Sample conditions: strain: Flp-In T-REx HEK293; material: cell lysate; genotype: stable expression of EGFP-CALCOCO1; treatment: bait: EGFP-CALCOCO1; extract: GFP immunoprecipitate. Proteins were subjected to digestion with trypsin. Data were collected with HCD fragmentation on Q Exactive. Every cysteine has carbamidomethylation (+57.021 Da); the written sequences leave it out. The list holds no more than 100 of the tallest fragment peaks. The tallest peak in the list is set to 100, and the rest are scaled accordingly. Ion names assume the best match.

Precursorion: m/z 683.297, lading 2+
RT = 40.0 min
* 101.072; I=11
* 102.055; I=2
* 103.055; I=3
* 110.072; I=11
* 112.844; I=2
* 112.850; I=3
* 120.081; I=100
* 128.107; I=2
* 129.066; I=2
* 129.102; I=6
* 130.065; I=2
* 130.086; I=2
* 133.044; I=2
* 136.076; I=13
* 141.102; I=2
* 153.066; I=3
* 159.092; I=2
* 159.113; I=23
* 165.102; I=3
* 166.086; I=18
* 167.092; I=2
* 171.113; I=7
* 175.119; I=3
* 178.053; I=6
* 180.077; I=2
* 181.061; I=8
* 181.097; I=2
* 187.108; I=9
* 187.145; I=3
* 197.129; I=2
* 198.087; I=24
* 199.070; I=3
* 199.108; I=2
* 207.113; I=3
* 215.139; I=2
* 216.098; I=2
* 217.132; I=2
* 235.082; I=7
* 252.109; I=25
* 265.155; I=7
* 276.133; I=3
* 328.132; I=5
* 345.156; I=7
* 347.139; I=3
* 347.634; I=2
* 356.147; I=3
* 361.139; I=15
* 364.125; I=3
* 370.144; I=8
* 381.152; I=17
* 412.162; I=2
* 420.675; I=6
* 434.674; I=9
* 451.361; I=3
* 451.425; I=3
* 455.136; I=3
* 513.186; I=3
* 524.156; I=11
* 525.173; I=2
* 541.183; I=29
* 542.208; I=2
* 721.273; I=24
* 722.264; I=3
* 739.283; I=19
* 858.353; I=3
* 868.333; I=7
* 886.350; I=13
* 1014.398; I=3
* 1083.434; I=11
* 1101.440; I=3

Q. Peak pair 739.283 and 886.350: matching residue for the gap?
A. The gap equals 147.067 and corresponds to phenylalanine (F), which has a residue mass of 147.068.

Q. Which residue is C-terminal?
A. Phenylalanine, i.e. F.

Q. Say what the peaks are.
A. 101.072 = Imm-Q, 102.055 = Imm-E, 110.072 = Imm-H, 120.081 = Imm-F, 133.044 = Imm-C(cam), 159.113 = internal-SV-CO, 166.086 = y1, 167.092 = y1 isotope, 171.113 = internal-PT-CO, 181.097 = internal-PT-H2O, 187.108 = internal-SV, 198.087 = internal-QS-H2O, 199.108 = internal-PT, 216.098 = internal-QS, 235.082 = b2-NH3, 252.109 = b2, 265.155 = y2, 276.133 = internal-FQ, 361.139 = b6-H2O++, 364.125 = b3-NH3, 370.144 = b6++, 381.152 = b3, 434.674 = b7-H2O++, 513.186 = a4, 524.156 = b4-NH3, 541.183 = b4, 721.273 = b6-H2O, 739.283 = b6, 858.353 = a7, 868.333 = b7-H2O, 886.350 = b7, 1083.434 = b9-H2O, 1101.440 = b9

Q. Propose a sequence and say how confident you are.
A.
- NHECPTFQSVF - secure